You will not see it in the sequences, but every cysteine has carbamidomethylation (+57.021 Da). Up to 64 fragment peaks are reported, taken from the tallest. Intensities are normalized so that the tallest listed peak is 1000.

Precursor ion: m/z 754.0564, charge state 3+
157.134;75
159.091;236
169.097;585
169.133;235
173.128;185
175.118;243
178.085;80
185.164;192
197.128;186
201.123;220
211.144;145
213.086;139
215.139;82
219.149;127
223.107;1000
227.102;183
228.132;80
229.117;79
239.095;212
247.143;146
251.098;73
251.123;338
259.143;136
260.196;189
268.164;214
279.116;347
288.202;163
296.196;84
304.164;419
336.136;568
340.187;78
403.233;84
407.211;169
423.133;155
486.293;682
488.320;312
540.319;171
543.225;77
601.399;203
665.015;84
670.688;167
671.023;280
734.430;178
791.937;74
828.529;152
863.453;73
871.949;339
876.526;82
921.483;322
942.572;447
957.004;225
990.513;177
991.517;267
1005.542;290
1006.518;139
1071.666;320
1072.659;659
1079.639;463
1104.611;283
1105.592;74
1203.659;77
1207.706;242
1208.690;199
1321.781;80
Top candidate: SYPAVCDFLQHNNLLSILR, 0.99
Molecular formula: C101H158N28O29S | Calculated mass: 2259.1470 Da | Bonds covered: 14 of 18 | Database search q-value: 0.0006 | From protein: Protein phosphatase 3 catalytic subunit alpha (Ppp3ca, P63328) | Position in protein: 261-279 | Taxon: Mus musculus | Peptide ends: one end was not made by the enzyme
Fragment ions: 223.107 is a2; 1079.639 is y9; 942.572 is y8; 871.949 is y14++; 921.483 is y15++; 488.320 is y4; 1005.542 is y17++; 671.023 is y17+++ iso1; 175.118 is y1; 1207.706 is y10; 957.004 is y16++; 268.164 is internal PAV; 601.399 is y5; 734.430 is y12++; 540.319 is y9++; 670.688 is y17+++; 288.202 is y2; 423.133 is internal CDF; 828.529 is y7; 543.225 is internal PAVCD; 791.937 is y13++; 863.453 is y14-NH3++; 251.098 is b2

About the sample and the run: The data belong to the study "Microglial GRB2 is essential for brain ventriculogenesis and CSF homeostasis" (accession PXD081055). In terms of species, the sample is from Mus musculus. The study asks how loss of the adaptor protein GRB2 in microglia affects brain development and cerebrospinal fluid homeostasis. Whole brains from control (Grb2 fl/fl) mice and hydrocephalic mice with microglia-specific Grb2 deletion (Cx3cr1-Cre Grb2 fl/fl) were compared by label-free proteomics. Recorded for this sample: material: whole brain; genotype: wild type (Grb2 fl/fl control). The proteins underwent trypsin digestion. Setup: Q Exactive Plus, HCD.